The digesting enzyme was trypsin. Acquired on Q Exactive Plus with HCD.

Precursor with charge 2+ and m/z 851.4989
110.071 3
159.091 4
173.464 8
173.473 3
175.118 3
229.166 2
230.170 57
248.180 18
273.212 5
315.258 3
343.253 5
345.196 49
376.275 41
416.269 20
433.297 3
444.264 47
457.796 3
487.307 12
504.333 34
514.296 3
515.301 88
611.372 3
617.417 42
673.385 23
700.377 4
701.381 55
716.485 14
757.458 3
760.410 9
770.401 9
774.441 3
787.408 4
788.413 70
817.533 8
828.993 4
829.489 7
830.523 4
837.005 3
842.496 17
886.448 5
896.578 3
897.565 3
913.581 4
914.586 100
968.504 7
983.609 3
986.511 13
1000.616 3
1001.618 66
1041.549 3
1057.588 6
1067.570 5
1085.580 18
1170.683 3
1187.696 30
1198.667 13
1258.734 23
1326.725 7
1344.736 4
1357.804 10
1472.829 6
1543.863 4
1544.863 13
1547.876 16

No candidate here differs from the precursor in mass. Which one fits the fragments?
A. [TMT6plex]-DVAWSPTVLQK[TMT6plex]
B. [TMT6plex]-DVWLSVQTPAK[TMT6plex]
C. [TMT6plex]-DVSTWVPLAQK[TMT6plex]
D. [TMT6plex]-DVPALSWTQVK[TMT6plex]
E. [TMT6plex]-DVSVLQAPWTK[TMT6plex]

[TMT6plex]-DVAWSPTVLQK[TMT6plex], option A. Matched b and y ion counts: 20 for A, 7 for B, 8 for C, 6 for D and 6 for E.

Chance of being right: 0.99
Fragment ions:
159.09 immonium W
230.17 cleaved tag
345.20 b1
376.28 y1
416.27 a2
444.26 b2
457.80 y6^2
487.31 a3
504.33 y2
515.30 b3
617.42 y3
673.39 a4
701.38 b4
716.49 y4
770.40 b5-H2O
788.41 b5
817.53 y5
842.50 precursor-H2O^2
896.58 y6-H2O
897.57 y6-NH3
914.59 y6
968.50 b7-H2O
983.61 y7-H2O
986.51 b7
1001.62 y7
1057.59 a8
1067.57 b8-H2O
1085.58 b8
1187.70 y8
1198.67 b9
1258.73 y9
1326.73 b10
1357.80 y10